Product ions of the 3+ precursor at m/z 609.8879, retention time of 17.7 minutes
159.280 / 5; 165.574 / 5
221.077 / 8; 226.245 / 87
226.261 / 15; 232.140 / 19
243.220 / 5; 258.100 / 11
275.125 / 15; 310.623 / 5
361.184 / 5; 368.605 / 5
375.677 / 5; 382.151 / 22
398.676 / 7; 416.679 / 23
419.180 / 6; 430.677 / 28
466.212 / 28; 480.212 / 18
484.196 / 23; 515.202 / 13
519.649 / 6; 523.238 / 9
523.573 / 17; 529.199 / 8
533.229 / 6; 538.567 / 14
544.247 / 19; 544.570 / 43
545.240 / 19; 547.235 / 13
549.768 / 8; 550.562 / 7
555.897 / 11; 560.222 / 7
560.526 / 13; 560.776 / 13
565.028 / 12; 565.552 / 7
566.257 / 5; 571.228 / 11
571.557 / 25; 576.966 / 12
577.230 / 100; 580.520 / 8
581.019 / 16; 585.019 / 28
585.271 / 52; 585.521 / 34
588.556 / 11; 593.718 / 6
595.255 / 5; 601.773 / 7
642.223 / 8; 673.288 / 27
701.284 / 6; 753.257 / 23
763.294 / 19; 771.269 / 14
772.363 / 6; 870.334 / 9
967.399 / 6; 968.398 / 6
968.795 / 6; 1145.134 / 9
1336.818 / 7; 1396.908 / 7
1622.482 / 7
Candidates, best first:
1. HHGSQM[Oxidation]S[Phospho]PVENS[Phospho]EGR: 99%
Calculated monoisotopic mass: 1826.6444 Da | Error: -1.4 ppm | Matched intensity: 38% | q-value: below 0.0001 | Observed mass: 1826.642 Da | Order not shown by the fragments: G3-S4, M6-S7, N11-S12, G14-R15
Marked peaks:
232.140 → y2
361.184 → y3
642.223 → y5
771.269 → y6
870.334 → y7
967.399 → y8
484.196 → y8++
275.125 → b2
419.180 → b4
547.235 → b5
529.199 → b9++
593.718 → b10++
544.247 → y5-H3PO4
673.288 → y6-H3PO4
753.257 → y6-H2O
772.363 → y7-H3PO4
763.294 → b7-H3PO4
382.151 → b7-H3PO4++
430.677 → b8-H3PO4++
480.212 → b9-H3PO4++
577.230 → precursor-H3PO4+++
588.556 → precursor-CH4SO+++
968.398 → y8 iso1

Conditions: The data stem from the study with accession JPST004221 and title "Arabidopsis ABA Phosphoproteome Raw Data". Sampled organism(s): Arabidopsis thaliana. The sample: strain: Col-0; genotype: wild type; material: root; treatment: abscisic acid (ABA); dose: 50 µM; time: 0 min; extract: phosphopeptide enrichment (HAMMOC). Cleaved with trypsin. Mass spectrometer: Q Exactive. Fragmentation method: HCD.